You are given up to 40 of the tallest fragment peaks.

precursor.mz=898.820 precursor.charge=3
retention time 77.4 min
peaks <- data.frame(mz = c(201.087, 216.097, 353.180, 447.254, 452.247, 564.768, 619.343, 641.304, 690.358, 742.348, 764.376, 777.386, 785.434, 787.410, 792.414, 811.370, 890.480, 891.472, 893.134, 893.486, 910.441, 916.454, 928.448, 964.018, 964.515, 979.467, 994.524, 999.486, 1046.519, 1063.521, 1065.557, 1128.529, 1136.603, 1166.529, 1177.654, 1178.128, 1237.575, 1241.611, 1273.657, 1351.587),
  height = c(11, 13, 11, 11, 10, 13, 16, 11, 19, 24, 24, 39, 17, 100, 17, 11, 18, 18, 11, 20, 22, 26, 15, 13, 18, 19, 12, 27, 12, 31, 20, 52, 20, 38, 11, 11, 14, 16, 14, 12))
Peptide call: QLNVNAKPFVPNVHAAEFVPSFLR
Confidence in the match: 0.90
Not ruled out: none
PTMs: none | Formula: C126H192N34O32 | Calculated monoisotopic mass: 2693.4442 Da | Bonds covered: 7 of 23 | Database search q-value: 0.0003 | Observed mass: 2693.438 Da
Identified fragments: 1065.557 [y9] | 1136.603 [y10] | 964.515 [y17^2+ iso1] | 792.414 [y14^2+] | 619.343 [y5] | 1273.657 [y11] | 964.018 [y17^2+] | 994.524 [y8] | 893.134 [p-NH3^3+]
Likely also present: AYHEQLSVAEITNACFEPANQMVK, 3+, precursor 898.43. Ions: 690.358 [y6] | 742.348 [b6] | 787.410 [y7] | 928.448 [b8] | 999.486 [b9] | 1063.521 [y9] | 1128.529 [b10] | 1166.529 [y10] | 1241.611 [b11]

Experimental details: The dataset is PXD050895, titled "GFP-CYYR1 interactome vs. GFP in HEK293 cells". The sample is from Homo sapiens. Sample conditions: strain: HEK293; material: cell lysate; extract: GFP-Trap affinity pull-down. The digest was prepared with trypsin. Acquisition: HCD on Q Exactive HF-X.